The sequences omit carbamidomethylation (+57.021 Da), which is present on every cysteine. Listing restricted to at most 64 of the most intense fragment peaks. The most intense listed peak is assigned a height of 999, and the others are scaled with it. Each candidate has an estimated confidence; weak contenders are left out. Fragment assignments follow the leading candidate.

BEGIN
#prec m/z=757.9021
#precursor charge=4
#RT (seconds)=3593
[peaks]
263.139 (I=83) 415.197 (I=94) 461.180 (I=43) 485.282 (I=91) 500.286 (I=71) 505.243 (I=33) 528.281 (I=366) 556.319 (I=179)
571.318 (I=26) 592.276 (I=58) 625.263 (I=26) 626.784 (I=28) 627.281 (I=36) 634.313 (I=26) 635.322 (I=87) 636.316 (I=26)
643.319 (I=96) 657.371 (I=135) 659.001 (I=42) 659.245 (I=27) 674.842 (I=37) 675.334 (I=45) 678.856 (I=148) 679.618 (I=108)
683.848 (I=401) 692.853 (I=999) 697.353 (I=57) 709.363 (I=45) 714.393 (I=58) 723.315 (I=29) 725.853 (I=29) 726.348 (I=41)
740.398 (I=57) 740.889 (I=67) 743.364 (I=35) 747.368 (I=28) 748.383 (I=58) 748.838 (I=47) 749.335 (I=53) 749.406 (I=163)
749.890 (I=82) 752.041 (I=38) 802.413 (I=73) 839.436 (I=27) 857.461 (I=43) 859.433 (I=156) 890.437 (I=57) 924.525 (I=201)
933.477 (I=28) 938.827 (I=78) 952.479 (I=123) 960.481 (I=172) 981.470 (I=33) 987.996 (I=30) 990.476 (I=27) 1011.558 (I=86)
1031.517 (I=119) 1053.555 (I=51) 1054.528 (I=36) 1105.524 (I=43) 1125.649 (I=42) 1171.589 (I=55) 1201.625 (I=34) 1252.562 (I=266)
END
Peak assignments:
747.368  y13++
839.436  y15++ +AI
952.479  y17++ +PE
635.322  y17+++
987.996  y18++ +A
659.001  y18+++
938.827  y26+++
1125.649  b11
1011.558  b20++
Likeliest peptide: TLDVDLKAVVAPEAIESAAKKTDARKEC
How sure: less likely, 30%
Other contenders: another sequence or form [more likely than not, 70%]

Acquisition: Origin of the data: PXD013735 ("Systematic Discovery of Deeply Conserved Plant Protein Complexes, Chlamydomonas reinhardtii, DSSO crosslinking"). Organism(s): Chlamydomonas reinhardtii. Sample details: run type: fraction series; strain: UTEX 90; material: whole-cell native extract; treatment: DSSO crosslinking (0.5 mM, 1 hour); extract: size exclusion chromatography fraction of native extract; fraction: SEC fraction 6. Enzyme used for proteolysis: chymotrypsin. Instrument: Orbitrap Fusion Lumos (fragmentation by CID).